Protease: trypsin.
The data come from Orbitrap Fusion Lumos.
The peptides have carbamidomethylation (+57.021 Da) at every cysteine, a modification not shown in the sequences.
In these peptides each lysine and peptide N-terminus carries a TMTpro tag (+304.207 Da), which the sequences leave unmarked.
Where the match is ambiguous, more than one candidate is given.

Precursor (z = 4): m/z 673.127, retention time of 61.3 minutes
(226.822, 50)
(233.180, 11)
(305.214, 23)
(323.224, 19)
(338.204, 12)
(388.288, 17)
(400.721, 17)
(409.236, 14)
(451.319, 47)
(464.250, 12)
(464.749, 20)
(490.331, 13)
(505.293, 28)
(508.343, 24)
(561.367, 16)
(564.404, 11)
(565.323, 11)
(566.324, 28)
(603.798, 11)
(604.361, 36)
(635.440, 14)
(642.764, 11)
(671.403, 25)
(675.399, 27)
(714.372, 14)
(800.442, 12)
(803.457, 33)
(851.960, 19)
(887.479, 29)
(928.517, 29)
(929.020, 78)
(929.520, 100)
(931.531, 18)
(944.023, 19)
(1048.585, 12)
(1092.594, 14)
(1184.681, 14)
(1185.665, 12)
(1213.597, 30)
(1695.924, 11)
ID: AQ[Deamidated]VAQIAGKPSSEVSMIHAR
Estimated probability: 90%
Modified residues: deamidation on Q2; Molecular formula: C104[13C]14H199N29[15N]4O35S; Theoretical neutral mass: 2688.4878 Da; Observed mass: 2688.479 Da
Peak annotations:
- b3, 604.36
- b5, 803.46
- y11, 1213.60
- y14++, 887.48
- b2, 505.29
- b4, 675.40
- tag ion, 305.21
- y13++, 851.96
- y15++, 944.02
- int. AGK, 561.37
- y6, 714.37